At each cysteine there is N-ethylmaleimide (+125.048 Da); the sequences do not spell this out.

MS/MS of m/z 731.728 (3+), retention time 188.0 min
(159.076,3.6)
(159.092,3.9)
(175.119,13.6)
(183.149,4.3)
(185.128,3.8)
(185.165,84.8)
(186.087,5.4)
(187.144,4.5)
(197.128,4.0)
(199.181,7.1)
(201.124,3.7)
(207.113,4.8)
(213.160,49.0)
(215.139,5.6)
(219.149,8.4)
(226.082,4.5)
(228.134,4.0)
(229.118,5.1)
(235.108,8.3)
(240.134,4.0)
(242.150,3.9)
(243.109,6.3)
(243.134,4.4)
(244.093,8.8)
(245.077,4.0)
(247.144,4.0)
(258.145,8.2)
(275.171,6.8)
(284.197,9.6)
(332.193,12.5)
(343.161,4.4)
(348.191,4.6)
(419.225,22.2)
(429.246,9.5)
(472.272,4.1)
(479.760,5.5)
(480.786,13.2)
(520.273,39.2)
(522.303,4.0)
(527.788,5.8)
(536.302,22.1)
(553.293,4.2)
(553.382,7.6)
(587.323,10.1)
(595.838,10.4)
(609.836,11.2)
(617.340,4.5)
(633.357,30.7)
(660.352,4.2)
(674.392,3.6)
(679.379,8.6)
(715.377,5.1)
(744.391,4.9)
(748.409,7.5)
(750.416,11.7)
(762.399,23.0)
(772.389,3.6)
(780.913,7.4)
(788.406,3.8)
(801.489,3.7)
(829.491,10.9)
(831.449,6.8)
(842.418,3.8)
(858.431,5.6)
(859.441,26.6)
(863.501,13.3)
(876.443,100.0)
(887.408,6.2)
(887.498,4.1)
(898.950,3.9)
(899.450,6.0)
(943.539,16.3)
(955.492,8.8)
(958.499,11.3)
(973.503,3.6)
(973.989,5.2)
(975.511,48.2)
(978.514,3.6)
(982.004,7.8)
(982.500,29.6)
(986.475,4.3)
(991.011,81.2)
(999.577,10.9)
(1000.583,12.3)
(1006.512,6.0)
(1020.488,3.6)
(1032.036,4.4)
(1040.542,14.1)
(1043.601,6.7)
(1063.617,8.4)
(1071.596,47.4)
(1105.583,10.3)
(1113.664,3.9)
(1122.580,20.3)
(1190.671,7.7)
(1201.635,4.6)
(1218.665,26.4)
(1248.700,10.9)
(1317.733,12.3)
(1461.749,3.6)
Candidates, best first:
* IVALRFENQFVNEITSGQK: secure, 99%
Modified residues: none
Calculated mass: 2192.1590 Da
Backbone bonds with an ion: 16 of 18
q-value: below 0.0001
Order not fixed by the main ion series: F6-E7, Q18-K19
Matched peaks: int AL at 185.128, a2 at 185.165, int GQ at 186.087, int IT-CO at 187.144, int IT-H2O at 197.128, b2 at 213.160, int IT at 215.139, int FV-CO at 219.149, int EN-H2O at 226.082, int NQ at 243.109, int EI at 243.134, int EN at 244.093, int FV at 247.144, y2-NH3 at 258.145, y2 at 275.171, b3 at 284.197, y3 at 332.193, int VNE at 343.161, y4 at 419.225, b8^2 at 472.272, y5 at 520.273, b9-NH3^2 at 527.788, b9^2 at 536.302, b5 at 553.382, b10^2 at 609.836, y6 at 633.357, y7-H2O at 744.391, y7 at 762.399, b13^2 at 780.913, b7 at 829.491, y8-H2O at 858.431, y8 at 876.443, y15^2 at 898.950, y15^2 M+1 at 899.450, b8 at 943.539, y16^2 at 955.492, y9 at 975.511, y17-H2O^2 at 982.004, y17-NH3^2 at 982.500, y17^2 at 991.011, y18-NH3^2 at 1032.036, y18^2 at 1040.542, a9 at 1043.601, b9 at 1071.596, y10 at 1122.580, a10 at 1190.671, b10-NH3 at 1201.635, b10 at 1218.665, b11 at 1317.733
Apparently also in the isolation window: LVGQSIIAYLQQK, charge 2, m/z 730.93; its peaks: y5 at 679.379, y6 at 750.416, y7 at 863.501, y9 at 1063.617, y11 at 1248.700

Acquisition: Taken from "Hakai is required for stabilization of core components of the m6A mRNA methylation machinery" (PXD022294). The sample comes from Drosophila melanogaster. The sample: strain: S2R+; material: cells; genotype: control knockdown (lacZ dsRNA). The digesting enzyme was trypsin. Data were collected with HCD fragmentation on Q Exactive Plus.